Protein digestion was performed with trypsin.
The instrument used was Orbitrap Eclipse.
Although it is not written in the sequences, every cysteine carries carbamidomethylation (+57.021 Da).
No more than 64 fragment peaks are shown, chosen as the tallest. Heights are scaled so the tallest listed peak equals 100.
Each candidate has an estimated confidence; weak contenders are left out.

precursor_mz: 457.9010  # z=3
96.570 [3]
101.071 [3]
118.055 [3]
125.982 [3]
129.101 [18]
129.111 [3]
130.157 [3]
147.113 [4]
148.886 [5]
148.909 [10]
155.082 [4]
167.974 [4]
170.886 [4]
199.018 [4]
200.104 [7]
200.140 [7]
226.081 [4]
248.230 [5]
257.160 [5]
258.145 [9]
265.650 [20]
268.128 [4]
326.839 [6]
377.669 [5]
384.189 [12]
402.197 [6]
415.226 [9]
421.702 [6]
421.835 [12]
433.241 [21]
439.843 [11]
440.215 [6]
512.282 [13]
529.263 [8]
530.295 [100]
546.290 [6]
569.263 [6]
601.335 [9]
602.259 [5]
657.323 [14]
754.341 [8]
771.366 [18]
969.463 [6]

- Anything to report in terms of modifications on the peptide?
  No.

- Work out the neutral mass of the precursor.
  1370.681 Da, the result of (m/z minus 1.00728) times 3.

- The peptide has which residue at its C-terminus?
  Lysine (K)

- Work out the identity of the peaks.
  147.113 [y1 +K] | 433.241 [y4 +GTQ] | 530.295 [y5 +P] | 265.650 [y5(2+)] | 601.335 [y6 +A] | 200.140 [b2 +AK] | 529.263 [b5 +EEA] | 657.323 [b6 +Q] | 771.366 [b7 +N] | 421.702 [b8(2+) +A] | 129.101 [y1-H2O] | 257.160 [y2-H2O] | 258.145 [y2-NH3] | 415.226 [y4-H2O] | 512.282 [y5-H2O] | 440.215 [b4-H2O] | 754.341 [b7-NH3] | 377.669 [b7-NH3(2+)] | 155.082 [int(PG)] | 200.104 [int(AQ)] | 384.189 [int(PGTQ)] | 101.071 [Q immonium]

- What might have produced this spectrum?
  AKEEAQNAPGTQK, probability 0.99

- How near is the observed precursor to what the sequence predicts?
  Calc. m/z 457.9003, error +1.6 ppm.

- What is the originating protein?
  DUF676 domain-containing protein (KIW84_071827, A0A9D4VKI8, Pisum sativum), residues 369 to 381.

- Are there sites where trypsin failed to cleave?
  Yes: after K2 (1 in all).

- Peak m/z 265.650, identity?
  The signal at m/z 265.650 is annotated y5(2+): the last 5 residues (PGTQK), charge 2+.